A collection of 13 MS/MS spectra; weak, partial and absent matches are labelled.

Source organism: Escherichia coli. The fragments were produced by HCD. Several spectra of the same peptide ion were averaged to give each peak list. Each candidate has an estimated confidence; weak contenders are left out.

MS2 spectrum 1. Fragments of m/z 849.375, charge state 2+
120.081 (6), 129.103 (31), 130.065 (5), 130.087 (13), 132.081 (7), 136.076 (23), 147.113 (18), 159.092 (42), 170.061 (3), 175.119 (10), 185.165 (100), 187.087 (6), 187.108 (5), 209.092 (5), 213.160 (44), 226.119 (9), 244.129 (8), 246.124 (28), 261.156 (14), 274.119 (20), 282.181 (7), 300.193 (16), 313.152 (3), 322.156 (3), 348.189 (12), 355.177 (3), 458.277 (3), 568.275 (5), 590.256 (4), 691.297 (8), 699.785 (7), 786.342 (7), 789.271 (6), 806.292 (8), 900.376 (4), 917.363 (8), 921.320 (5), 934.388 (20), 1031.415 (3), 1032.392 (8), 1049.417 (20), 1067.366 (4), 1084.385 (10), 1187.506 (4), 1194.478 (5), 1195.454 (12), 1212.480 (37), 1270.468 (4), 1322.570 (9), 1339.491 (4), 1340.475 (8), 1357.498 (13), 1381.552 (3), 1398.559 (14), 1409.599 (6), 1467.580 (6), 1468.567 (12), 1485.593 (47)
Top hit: LVSWYDNETGYSNK + a sodium ion in place of a proton (+21.982 Da) (site open)
Estimated probability: 0.99
Taxon: Escherichia coli
Ion assignments:
129.103 y1-H2O
130.087 y1-NH3
136.076 immonium Y
147.113 y1
159.092 immonium W
185.165 a2
187.108 internal VS
213.160 b2
244.129 y2-NH3
246.124 internal SW-CO
261.156 y2
274.119 internal SW
282.181 b3-H2O
300.193 b3
348.189 y3
568.275 y5
699.785 y11++
786.342 b6
1031.415 y9-H2O
1032.392 y9-NH3
1049.417 y9
1187.506 b10
1194.478 y10-H2O
1195.454 y10-NH3
1212.480 y10
1398.559 y11
1467.580 y12-H2O
1468.567 y12-NH3
1485.593 y12

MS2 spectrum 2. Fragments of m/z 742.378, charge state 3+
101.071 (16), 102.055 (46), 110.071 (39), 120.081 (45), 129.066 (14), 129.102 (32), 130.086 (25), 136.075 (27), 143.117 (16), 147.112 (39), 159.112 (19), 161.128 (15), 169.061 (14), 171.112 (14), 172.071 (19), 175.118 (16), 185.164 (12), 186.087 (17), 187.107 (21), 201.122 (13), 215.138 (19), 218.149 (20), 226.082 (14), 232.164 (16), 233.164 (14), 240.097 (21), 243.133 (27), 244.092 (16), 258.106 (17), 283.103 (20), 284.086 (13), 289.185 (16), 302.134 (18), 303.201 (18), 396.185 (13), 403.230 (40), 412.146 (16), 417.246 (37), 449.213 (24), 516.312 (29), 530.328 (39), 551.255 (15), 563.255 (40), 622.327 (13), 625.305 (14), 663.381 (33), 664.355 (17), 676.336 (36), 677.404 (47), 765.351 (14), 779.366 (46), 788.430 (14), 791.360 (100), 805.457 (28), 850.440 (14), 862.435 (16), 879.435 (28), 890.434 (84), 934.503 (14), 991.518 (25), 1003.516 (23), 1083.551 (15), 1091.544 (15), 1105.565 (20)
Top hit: LGEHNIDVLEGNEQFI(+14.02)NAAK
Estimated probability: 0.99
Share of listed intensity explained: 36%
Bonds covered: 12 of 19
Ion assignments:
101.071 immonium Q
102.055 immonium E
110.071 immonium H
120.081 immonium F
129.102 y1-H2O
130.086 y1-NH3
143.117 a2
147.112 y1
171.112 b2
201.122 y2-NH3
218.149 y2
289.185 y3
403.230 y4
530.328 y5
551.255 b5
779.366 b7
788.430 y7-NH3
805.457 y7
934.503 y8
991.518 b9
1105.565 y10

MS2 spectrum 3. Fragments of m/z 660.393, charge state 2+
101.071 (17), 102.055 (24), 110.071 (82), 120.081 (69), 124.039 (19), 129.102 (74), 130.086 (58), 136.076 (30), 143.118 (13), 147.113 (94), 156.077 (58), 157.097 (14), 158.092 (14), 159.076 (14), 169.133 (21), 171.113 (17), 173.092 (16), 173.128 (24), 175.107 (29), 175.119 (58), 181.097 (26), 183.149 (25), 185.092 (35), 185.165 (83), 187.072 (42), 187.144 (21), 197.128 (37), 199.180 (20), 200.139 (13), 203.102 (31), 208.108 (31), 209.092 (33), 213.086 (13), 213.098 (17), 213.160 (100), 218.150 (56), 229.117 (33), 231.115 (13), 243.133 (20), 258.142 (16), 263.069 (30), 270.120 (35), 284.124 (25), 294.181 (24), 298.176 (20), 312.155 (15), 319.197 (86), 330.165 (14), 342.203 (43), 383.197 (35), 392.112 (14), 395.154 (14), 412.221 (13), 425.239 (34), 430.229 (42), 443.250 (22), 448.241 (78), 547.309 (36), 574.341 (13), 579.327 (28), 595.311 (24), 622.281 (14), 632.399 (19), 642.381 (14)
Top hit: TTLTAAI(+15.99)TTVLAK
Estimated probability: 0.90
Share of listed intensity explained: 20%
Bonds covered: 4 of 12
Ion assignments:
129.102 y1-H2O
130.086 y1-NH3
147.113 y1
175.107 a2
185.092 b2-H2O
200.139 y2-H2O
203.102 b2
218.150 y2
298.176 b3-H2O
632.399 y6

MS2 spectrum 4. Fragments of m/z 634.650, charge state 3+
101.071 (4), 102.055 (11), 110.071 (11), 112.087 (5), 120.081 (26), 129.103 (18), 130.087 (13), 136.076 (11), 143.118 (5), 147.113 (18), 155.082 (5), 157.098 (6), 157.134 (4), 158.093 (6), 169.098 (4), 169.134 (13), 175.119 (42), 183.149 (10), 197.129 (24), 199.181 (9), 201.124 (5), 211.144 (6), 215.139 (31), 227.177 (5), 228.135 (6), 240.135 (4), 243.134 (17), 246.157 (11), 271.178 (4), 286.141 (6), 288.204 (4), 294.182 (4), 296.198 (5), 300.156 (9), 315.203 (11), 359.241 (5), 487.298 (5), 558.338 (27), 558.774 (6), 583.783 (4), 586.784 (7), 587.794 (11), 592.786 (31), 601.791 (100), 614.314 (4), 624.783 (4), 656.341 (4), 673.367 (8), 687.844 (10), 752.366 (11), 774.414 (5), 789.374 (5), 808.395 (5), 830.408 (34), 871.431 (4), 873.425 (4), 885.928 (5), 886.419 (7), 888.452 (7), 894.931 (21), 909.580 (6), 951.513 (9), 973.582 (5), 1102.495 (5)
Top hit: IEGVEFFAVNTDAQALR with a sodium ion in place of a proton (+21.982 Da); the site is not settled
Estimated probability: 0.99
Taxon: Escherichia coli
Ion assignments:
101.071 immonium Q
102.055 immonium E
112.087 immonium R-NH3
120.081 immonium F
158.093 y1-NH3
175.119 y1
215.139 a2
243.134 b2
271.178 y2-NH3
286.141 internal EGV
288.204 y2
300.156 b3
359.241 y3
487.298 y4
558.338 y5
656.341 y6-NH3
673.367 y6
752.366 y13++
774.414 y7
830.408 y15++
871.431 y8-NH3
885.928 y16-H2O++
886.419 y16-NH3++
888.452 y8
894.931 y16++

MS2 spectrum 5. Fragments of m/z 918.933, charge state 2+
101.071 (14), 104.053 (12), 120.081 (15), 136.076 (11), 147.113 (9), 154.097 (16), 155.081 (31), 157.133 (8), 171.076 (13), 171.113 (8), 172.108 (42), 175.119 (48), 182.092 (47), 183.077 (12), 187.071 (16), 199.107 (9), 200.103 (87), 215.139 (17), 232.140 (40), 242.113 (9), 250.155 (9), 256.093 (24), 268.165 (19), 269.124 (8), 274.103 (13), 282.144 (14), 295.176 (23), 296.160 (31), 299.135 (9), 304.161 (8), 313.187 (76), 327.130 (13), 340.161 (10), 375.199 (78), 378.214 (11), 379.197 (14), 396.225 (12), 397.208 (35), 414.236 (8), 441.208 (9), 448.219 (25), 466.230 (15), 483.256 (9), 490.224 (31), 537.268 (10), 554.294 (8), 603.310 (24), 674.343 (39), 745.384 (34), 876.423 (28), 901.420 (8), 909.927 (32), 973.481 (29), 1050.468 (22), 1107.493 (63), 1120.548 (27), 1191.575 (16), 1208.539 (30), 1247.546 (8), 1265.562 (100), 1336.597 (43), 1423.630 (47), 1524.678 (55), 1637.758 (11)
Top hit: QAITSAGTGC(+71.04)MAALDAER
Estimated probability: 0.99
Share of listed intensity explained: 72%
Bonds covered: 16 of 17
Taxon: Escherichia coli
Ion assignments:
101.071 a1
104.053 immonium M
172.108 a2
175.119 y1
182.092 b2-H2O
183.077 b2-NH3
187.071 internal DA
200.103 b2
215.139 internal IT
295.176 b3-H2O
296.160 b3-NH3
304.161 y2
313.187 b3
375.199 y3
396.225 b4-H2O
397.208 b4-NH3
414.236 b4
483.256 b5-H2O
490.224 y4
554.294 b6-H2O
603.310 y5
674.343 y6
745.384 y7
876.423 y8
909.927 p-H2O++
1050.468 y9
1107.493 y10
1208.539 y11
1247.546 y12-H2O
1265.562 y12
1336.597 y13
1423.630 y14
1524.678 y15
1637.758 y16

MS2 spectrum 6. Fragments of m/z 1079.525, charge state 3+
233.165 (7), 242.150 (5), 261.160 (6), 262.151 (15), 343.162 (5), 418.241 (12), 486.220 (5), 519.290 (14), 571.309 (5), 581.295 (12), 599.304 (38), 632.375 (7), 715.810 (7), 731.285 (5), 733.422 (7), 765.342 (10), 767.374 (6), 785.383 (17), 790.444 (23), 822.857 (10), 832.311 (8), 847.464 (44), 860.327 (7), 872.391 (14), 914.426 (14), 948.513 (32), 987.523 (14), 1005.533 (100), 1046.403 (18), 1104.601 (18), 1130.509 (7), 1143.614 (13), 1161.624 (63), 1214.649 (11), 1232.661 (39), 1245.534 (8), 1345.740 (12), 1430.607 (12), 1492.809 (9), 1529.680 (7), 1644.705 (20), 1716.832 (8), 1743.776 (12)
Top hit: GPEIWEDT(+203.08)DGQVDVFIAGVGTGGTLTGVSR
Estimated probability: 0.90
Share of listed intensity explained: 65%
Bonds covered: 14 of 29
Taxon: Escherichia coli
Ion assignments:
233.165 internal FI-CO
242.150 internal IAG
261.160 internal FI
262.151 y2
343.162 internal QVD
418.241 y4
519.290 y5
632.375 y6
733.422 y7
790.444 y8
847.464 y9
948.513 y10
987.523 y11-H2O
1005.533 y11
1104.601 y12
1143.614 y13-H2O
1161.624 y13
1214.649 y14-H2O
1232.661 y14
1345.740 y15
1492.809 y16

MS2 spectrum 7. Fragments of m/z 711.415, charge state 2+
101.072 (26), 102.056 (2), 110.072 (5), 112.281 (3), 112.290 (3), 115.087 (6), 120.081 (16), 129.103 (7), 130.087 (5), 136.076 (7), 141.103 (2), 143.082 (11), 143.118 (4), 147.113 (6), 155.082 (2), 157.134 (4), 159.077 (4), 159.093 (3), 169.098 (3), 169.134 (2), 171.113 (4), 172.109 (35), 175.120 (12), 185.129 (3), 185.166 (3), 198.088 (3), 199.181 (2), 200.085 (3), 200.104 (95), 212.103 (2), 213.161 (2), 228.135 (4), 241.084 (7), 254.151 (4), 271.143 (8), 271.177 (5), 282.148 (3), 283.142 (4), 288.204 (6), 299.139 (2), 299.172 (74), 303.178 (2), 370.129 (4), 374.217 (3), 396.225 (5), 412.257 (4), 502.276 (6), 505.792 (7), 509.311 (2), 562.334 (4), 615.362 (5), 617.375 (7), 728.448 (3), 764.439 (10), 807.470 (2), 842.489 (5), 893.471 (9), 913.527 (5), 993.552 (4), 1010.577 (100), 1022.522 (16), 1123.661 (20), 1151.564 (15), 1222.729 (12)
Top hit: (+57.02)-AAVLPANLIQAQR
Estimated probability: 0.99
Share of listed intensity explained: 71%
Bonds covered: 11 of 12
Taxon: Escherichia coli
Ion assignments:
101.072 a1
141.103 internal PA-CO
143.118 internal AV-CO
169.098 internal PA
171.113 internal AV
172.109 a2
175.120 y1
185.166 internal VL-CO
200.104 b2
213.161 internal VL
228.135 internal NL
271.177 a3
283.142 internal PAN
299.172 b3
303.178 y2
374.217 y3
396.225 internal LPAN
412.257 b4
502.276 y4
505.792 y9++
509.311 b5
562.334 y10++
615.362 y5
728.448 y6
807.470 b8
842.489 y7
913.527 y8
993.552 y9-NH3
1010.577 y9
1123.661 y10
1222.729 y11

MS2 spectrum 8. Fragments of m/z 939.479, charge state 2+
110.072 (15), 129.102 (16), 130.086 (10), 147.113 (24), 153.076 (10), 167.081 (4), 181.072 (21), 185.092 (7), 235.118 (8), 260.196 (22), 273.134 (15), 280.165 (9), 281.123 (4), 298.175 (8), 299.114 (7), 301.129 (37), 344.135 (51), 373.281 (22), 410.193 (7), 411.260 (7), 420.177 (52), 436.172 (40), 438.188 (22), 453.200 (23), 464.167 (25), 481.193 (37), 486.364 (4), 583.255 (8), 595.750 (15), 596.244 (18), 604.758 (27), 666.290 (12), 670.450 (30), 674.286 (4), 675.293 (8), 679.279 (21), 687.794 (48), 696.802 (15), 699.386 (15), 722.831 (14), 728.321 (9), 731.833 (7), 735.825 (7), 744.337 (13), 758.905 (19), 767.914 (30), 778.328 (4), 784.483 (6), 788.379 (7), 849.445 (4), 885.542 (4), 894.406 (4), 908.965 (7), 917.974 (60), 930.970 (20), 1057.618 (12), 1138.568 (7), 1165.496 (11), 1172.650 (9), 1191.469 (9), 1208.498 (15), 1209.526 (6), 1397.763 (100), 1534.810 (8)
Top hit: (+43.01)-HYHPQDATTNPSLLLK
Estimated probability: 0.99
Share of listed intensity explained: 69%
Bonds covered: 12 of 15
Taxon: Escherichia coli
Ion assignments:
110.072 immonium H
129.102 y1-H2O
130.086 y1-NH3
147.113 y1
153.076 a1
167.081 internal PS-H2O
181.072 b1
185.092 internal PS
235.118 internal HP
260.196 y2
273.134 internal YH-CO
280.165 internal PSL-H2O
298.175 internal PSL
301.129 internal YH
344.135 b2
373.281 y3
411.260 internal PSLL
453.200 a3
481.193 b3
486.364 y4
595.750 b10-H2O++
596.244 b10-NH3++
604.758 b10++
670.450 y6
687.794 b12-H2O++
696.802 b12++
699.386 y13++
744.337 b13-H2O++
758.905 y14-H2O++
767.914 y14++
784.483 y7
849.445 y15++
885.542 y8
930.970 p-NH3++
1057.618 y10
1172.650 y11
1191.469 b10-NH3
1208.498 b10
1397.763 y13
1534.810 y14

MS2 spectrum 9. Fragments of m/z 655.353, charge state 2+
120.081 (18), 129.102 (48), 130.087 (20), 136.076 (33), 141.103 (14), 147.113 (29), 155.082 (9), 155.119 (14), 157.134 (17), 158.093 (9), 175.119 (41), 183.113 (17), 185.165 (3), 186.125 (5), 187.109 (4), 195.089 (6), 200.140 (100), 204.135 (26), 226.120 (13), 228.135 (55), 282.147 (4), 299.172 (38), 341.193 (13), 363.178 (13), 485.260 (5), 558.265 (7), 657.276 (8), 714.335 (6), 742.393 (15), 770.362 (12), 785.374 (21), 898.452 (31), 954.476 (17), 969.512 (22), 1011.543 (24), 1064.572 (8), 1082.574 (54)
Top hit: NIAIIAHVDHGK and a sodium ion in place of a proton (+21.982 Da), position not fixed by the fragments
Estimated probability: 0.99
Taxon: Escherichia coli
Ion assignments:
129.102 y1-H2O
130.087 y1-NH3
147.113 y1
186.125 y2-H2O
187.109 y2-NH3
195.089 internal HG
200.140 a2
204.135 y2
228.135 b2
282.147 b3-NH3
299.172 b3
341.193 y3
485.260 b9++
714.335 y6
785.374 y7
898.452 y8
969.512 b9
1011.543 y9
1064.572 y10-H2O
1082.574 y10

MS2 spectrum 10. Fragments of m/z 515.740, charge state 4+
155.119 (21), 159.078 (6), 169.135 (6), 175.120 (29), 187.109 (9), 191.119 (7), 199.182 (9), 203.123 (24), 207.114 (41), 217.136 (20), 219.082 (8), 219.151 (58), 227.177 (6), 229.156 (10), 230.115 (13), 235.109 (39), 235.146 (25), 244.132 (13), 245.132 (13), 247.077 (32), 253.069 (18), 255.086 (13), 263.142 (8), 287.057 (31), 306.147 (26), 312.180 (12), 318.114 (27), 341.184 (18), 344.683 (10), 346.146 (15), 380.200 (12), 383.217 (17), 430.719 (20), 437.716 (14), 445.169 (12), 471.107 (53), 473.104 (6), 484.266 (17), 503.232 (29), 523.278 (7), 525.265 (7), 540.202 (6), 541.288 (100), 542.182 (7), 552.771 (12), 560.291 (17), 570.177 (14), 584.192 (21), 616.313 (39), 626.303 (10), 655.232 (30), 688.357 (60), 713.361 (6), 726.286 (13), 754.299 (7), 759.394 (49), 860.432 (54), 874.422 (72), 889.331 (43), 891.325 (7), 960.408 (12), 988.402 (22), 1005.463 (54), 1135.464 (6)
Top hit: YAALC(+57.02)DVFVM(+15.99)DAFGTAHR
Estimated probability: 0.99
Share of listed intensity explained: 36%
Bonds covered: 10 of 17
Taxon: Escherichia coli
Ion assignments:
175.120 y1
207.114 a2
230.115 internal GTA
235.109 b2
306.147 b3
312.180 y2
344.683 y6++
380.200 y7++
383.217 y3
437.716 y8++
484.266 y4
523.278 y5-H2O
541.288 y5
688.357 y6
759.394 y7
874.422 y8

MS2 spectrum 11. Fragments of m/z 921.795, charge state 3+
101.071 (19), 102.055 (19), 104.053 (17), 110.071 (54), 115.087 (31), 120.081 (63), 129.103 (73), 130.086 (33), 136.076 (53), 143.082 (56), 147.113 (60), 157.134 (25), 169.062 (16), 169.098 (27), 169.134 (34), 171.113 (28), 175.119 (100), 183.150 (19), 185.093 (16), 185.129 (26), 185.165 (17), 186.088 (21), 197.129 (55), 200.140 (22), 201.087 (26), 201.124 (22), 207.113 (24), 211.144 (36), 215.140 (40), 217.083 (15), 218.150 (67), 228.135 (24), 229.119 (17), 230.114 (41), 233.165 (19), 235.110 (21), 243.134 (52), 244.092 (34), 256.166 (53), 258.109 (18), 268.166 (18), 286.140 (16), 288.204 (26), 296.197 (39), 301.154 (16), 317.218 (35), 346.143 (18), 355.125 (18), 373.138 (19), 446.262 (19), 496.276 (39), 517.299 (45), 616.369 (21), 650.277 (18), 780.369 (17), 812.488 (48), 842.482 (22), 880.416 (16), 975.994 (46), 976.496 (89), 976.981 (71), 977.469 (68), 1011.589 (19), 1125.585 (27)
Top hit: LEGADMVFIAAGM(+15.99)GGGTGTGAAPVVAEVAK
Estimated probability: 0.60
Other possibilities: LEGADM(+15.99)VFIAAGMGGGTGTGAAPVVAEVAK - 0.30
Taxon: Escherichia coli
Ion assignments (first sequence):
102.055 immonium E
104.053 immonium M
120.081 immonium F
129.103 y1-H2O
130.086 y1-NH3
147.113 y1
200.140 y2-H2O
201.124 y2-NH3
215.140 a2
218.150 y2
230.114 internal TGA
243.134 b2
244.092 internal GAD
256.166 internal IAA
258.109 internal EGA
268.166 internal APV
296.197 internal PVV
301.154 internal TGAA
317.218 y3
346.143 internal DMV
373.138 internal EGAD
446.262 y4
496.276 internal PVVAE
517.299 y5
616.369 y6
812.488 y8
1011.589 y11

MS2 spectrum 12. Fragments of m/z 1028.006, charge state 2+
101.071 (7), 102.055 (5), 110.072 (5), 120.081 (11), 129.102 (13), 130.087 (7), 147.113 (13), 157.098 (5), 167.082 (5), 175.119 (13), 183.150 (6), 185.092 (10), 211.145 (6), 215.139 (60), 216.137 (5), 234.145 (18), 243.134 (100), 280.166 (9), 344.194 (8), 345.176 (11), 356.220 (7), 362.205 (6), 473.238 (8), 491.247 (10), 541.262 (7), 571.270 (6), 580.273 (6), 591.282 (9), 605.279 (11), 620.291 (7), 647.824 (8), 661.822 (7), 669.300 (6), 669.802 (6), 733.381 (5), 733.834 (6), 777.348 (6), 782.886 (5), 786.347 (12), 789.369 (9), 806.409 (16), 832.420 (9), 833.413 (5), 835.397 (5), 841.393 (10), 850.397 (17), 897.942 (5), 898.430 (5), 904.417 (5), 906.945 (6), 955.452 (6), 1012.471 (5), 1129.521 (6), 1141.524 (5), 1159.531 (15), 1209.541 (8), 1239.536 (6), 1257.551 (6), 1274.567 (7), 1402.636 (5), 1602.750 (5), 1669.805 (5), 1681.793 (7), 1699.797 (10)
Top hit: LELPSLQDFGALLEEQSK + a potassium ion in place of a proton (+37.956 Da) (site open)
Estimated probability: 0.99
Taxon: Escherichia coli
Ion assignments:
101.071 immonium Q
102.055 immonium E
120.081 immonium F
129.102 y1-H2O
130.087 y1-NH3
147.113 y1
157.098 internal PS-CO
167.082 internal PS-H2O
183.150 internal LP-CO
185.092 internal PS
211.145 internal LP
215.139 a2
216.137 y2-H2O
234.145 y2
243.134 b2
344.194 y3-H2O
345.176 y3-NH3
356.220 b3
362.205 y3
473.238 y4-H2O
491.247 y4
541.262 internal PSLQD
571.270 y10-H2O++
580.273 y10++
841.393 y15-H2O++
850.397 y15++
897.942 y16-H2O++
898.430 y16-NH3++
906.945 y16++
955.452 y8
1012.471 y9
1141.524 y10-H2O
1159.531 y10
1257.551 y11-NH3
1274.567 y11
1402.636 y12
1602.750 y14
1681.793 y15-H2O
1699.797 y15

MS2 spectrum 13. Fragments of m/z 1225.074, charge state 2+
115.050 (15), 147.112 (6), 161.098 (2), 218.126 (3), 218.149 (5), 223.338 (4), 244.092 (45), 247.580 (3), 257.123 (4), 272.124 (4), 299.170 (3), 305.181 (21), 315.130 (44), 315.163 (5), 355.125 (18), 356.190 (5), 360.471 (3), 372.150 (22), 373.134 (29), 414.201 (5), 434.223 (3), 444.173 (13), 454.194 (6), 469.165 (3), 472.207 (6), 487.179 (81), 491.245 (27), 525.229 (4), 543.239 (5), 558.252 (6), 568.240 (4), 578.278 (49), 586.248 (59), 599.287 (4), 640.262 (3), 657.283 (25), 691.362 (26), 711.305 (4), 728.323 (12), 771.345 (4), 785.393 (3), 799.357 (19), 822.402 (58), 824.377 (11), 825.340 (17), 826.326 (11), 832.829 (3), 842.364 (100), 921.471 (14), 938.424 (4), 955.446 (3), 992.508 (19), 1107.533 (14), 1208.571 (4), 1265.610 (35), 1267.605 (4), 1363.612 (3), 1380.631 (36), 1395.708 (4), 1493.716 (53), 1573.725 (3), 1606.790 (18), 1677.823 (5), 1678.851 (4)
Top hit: AE(+43.99)AGDVANAILDGTDAVMLSGESAK
Estimated probability: 0.70
Other possibilities: AE(+43.99)AGVDANAILDGTDAVMLSGESAK - 0.30
Ion assignments (first sequence):
147.112 y1
218.149 y2
244.092 internal AGD
257.123 internal ANA
272.124 internal GDV
299.170 internal NAI
305.181 y3
355.125 b4-H2O
356.190 internal VANA
373.134 b4
434.223 y4
491.245 y5
578.278 y6
640.262 b7-H2O
691.362 y7
822.402 y8
825.340 b9-H2O
826.326 b9-NH3
921.471 y9
938.424 b10-H2O
992.508 y10
1107.533 y11
1208.571 y12
1265.610 y13
1363.612 y14-NH3
1380.631 y14
1493.716 y15
1606.790 y16
1677.823 y17
1678.851 y17 M+1